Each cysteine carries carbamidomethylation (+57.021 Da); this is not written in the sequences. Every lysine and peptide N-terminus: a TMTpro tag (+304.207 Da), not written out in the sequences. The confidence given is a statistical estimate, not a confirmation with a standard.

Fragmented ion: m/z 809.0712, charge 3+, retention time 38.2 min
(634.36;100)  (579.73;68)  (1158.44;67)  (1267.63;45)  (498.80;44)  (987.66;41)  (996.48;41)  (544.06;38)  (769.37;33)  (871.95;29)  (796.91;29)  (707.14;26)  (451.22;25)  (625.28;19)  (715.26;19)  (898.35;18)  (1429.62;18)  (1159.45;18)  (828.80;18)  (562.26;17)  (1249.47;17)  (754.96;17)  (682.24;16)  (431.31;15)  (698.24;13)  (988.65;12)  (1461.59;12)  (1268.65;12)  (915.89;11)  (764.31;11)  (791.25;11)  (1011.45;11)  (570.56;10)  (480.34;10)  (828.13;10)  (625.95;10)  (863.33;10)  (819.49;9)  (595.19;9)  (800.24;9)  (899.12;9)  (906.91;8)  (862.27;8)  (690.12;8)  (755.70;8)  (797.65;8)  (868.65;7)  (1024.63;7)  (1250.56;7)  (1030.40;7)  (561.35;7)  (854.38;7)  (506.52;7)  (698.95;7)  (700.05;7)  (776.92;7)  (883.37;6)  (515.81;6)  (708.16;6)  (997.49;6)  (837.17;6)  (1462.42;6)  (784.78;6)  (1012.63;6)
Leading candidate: GSP[Oxidation]GADGPAGAP[Oxidation]GTP[Oxidation]GPQGIAGQR (0.40)
Measured neutral mass: 2424.192 Da
Interpreted peaks:
883.37 y(9)
996.48 y(10)
498.80 y(10)++
1267.63 y(13)
634.36 y(13)++
698.24 y(15)++
868.65 y(19)++
562.26 b(3)
862.27 b(7)
480.34 b(8)++
1030.40 b(9)
515.81 b(9)++
1158.44 b(11)
579.73 b(11)++
1429.62 b(14)
715.26 b(14)++
800.24 b(16)++
625.28 y(13)-H2O++
1024.63 b(21)-H2O++
431.31 y(4) or b(2)-H2O
997.49 y(10) M+1
1159.45 b(11) M+1
1268.65 y(13) M+1

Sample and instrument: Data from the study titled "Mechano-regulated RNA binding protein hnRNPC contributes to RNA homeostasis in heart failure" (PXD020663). Sample origin: Homo sapiens. Cleaved with trypsin. Fragment spectra were generated by CID and measured on Orbitrap Fusion Lumos. Low-resolution MS/MS; allow 0.5 m/z on fragment masses.